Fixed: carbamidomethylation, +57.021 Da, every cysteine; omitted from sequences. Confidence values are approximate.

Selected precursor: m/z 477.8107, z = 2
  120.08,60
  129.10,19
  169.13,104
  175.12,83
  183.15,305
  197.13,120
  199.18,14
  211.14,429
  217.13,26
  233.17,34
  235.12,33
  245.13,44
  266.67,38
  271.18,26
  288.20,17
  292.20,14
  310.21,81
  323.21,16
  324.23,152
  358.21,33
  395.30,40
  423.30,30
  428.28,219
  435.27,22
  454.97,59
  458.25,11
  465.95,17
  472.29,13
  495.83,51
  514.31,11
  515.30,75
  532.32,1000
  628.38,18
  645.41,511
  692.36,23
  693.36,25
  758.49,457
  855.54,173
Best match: VPLLPFLR
Confidence: 0.99
PTMs: none
Theoretical neutral mass: 953.6062 Da
Precursor error: +0.7 ppm
Protein's organism: Homo sapiens
Measured neutral mass: 953.607 Da
Ions assigned: 532.32 is y4; 645.41 is y5; 758.49 is y6; 211.14 is internal PL; 183.15 is internal PL-CO; 428.28 is y7(2+); 855.54 is y7; 324.23 is internal PLL; 197.13 is b2; 169.13 is a2; 175.12 is y1; 310.21 is b3; 515.30 is y4-NH3; 120.08 is Imm-F; 245.13 is internal PF; 395.30 is a4; 266.67 is y4(2+); 358.21 is internal LPF; 423.30 is b4; 217.13 is internal PF-CO; 271.18 is y2-NH3; 435.27 is y3; 628.38 is y5-NH3; 288.20 is y2; 323.21 is y5(2+); 292.20 is b3-H2O; 514.31 is y4-H2O

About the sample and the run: The sample under study is from Homo sapiens. Protease used: trypsin. How were the ions fragmented? By HCD.